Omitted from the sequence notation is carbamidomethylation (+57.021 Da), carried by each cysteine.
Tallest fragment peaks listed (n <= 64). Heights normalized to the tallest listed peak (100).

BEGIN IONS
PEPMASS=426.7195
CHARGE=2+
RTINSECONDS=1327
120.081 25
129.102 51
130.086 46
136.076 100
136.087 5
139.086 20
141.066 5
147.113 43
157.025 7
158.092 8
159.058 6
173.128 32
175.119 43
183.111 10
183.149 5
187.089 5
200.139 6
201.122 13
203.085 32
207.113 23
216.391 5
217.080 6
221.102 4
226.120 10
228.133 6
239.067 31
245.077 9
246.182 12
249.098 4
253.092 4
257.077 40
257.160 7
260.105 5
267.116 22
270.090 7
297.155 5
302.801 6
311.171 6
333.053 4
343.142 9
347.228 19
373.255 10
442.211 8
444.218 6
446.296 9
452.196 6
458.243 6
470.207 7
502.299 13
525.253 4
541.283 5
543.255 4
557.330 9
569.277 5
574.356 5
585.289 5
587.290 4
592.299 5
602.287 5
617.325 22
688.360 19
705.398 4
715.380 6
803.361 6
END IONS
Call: M(ox)MQVTVK
Assignment confidence: 0.98
PTMs: oxidation on M1
Molecular formula: C35H65N9O11S2
Error: -0.1 ppm
Share of listed intensity explained: 24%
Bonds covered: 6 of 6
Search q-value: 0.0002
Protein: DNA gyrase subunit B (gyrB, B4F0U8)
Protein positions: 762-768
Neutral mass: 851.424 Da
Order not fixed by the main ion series: none
Fragment assignments: y1-H2O 129.10; y1-NH3 130.09; y1 147.11; y2 246.18; b3-CH4SO 343.14; y3 347.23; b4-CH4SO 442.21; y4 446.30; y5-NH3 557.33; y5 574.36; y6 705.40

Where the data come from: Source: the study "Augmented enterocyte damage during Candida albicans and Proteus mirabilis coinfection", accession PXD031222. Species in the dataset: Candida albicans and Proteus mirabilis HI4320. Sample conditions: strain: HI4320; medium: KBM cell culture medium; treatment: none (unconditioned medium); time: 5 h. The protease here was trypsin. The measurements were made on Q Exactive HF.